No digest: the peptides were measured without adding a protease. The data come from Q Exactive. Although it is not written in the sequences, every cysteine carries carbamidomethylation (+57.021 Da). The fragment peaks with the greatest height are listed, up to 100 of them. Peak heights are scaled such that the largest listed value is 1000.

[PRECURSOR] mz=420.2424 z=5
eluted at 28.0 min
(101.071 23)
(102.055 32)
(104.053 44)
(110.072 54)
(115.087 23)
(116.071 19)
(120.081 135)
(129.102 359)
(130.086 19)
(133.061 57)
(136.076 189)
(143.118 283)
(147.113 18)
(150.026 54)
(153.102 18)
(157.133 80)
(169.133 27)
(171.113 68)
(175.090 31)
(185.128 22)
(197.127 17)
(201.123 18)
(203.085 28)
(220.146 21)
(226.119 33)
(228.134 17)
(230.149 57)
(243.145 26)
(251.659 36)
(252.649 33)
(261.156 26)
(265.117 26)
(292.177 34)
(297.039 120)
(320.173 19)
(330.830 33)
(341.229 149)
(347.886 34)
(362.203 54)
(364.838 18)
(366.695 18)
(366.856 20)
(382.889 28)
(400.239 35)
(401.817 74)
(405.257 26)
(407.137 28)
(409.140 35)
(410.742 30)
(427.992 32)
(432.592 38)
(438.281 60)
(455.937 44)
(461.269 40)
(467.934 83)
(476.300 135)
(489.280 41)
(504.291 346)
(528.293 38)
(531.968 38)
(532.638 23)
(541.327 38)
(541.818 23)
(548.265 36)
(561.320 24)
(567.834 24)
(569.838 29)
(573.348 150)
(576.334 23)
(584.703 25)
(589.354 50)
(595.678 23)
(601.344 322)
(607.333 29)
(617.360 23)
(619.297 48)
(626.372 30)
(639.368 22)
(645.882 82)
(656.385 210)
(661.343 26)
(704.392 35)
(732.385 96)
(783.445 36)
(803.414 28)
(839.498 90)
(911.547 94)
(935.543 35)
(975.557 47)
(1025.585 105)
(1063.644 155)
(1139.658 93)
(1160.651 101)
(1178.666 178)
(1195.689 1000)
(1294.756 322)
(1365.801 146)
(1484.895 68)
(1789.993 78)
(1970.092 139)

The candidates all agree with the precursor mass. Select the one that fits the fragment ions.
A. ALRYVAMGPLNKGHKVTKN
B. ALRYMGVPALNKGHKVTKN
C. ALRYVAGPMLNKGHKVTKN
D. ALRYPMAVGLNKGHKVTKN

Option D, ALRYPMAVGLNKGHKVTKN. How many b and y ions does each candidate match? 14 for A, 14 for B, 14 for C and 22 for D.

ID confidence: confident
Fragment assignments: 133.061 = y1, 261.156 = y2, 362.203 = y3, 461.269 = y4, 197.127 = y5^3, 783.445 = y7, 911.547 = y8, 1025.585 = y9, 569.838 = y10^2, 1195.689 = y11, 1294.756 = y12, 1365.801 = y13, 455.937 = y13^3, 531.968 = y15^3, 185.128 = b2, 341.229 = b3, 504.291 = b4, 252.649 = b4^2, 601.344 = b5, 732.385 = b6, 366.695 = b6^2, 803.414 = b7, 243.145 = y2-H2O, 561.320 = y10-NH3^2, 1178.666 = y11-NH3, 639.368 = y12-NH3^2, 528.293 = b10-NH3^2, 157.133 = a2, 476.300 = a4, 573.348 = a5, 704.392 = a6, 143.118 = int AV-CO, 171.113 = int AV, 175.090 = int MA-CO, 201.123 = int VT, 203.085 = int MA, 228.134 = int LN, 230.149 = int TK, 292.177 = int RY-CO, 320.173 = int RY, 548.265 = int RYPM, 104.053 = imm(M), 110.072 = imm(H), 136.076 = imm(Y)